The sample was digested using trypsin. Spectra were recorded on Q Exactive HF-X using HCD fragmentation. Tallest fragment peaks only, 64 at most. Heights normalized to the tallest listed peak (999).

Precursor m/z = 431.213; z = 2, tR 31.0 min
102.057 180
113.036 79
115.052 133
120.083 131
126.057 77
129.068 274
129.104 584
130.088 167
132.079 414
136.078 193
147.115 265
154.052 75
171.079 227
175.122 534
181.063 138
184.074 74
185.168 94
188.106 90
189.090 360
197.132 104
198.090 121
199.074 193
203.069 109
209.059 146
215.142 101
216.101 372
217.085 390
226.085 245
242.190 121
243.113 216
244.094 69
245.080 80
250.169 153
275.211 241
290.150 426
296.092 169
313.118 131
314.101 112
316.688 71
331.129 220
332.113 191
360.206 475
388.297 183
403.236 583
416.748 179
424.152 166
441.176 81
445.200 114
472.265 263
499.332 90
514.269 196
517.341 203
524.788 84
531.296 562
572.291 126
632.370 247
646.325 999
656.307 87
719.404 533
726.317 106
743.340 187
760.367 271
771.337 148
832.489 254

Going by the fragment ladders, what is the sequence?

The neutral mass calculated from the precursor m/z 431.213 and charge 2+ is 860.411 Da.

Here is the y series, read from the C-terminus and starting from water plus a proton (19.018):
y1 175.122: +156.104 = R
y2 290.150: +115.028 = D
y3 403.236: +113.086 = L/I
y4 531.296: +128.060 = Q
y5 646.325: +115.029 = D
y6 760.367: +114.042 = N
From: last y ion; to: whole peptide (MH+); difference: 101.05 = T

In the b series, reading runs from the N-terminus and begins at a proton (1.007):
b2 216.101: +215.094 = a gap that may be N + T, or Q + S (this step gives no order)
b3 331.129: +115.028 = D

Peptide match TNDQLDR; calc. mass 860.399 Da. The mass differences alone cannot distinguish L from I.

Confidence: 99%
Identified fragments: 175.122 -> y1, 188.106 -> a2, 198.090 -> b2-H2O, 199.074 -> b2-NH3, 216.101 -> b2, 290.150 -> y2, 313.118 -> b3-H2O, 314.101 -> b3-NH3, 331.129 -> b3, 403.236 -> y3, 441.176 -> b4-H2O, 514.269 -> y4-NH3, 531.296 -> y4, 646.325 -> y5, 743.340 -> y6-NH3, 760.367 -> y6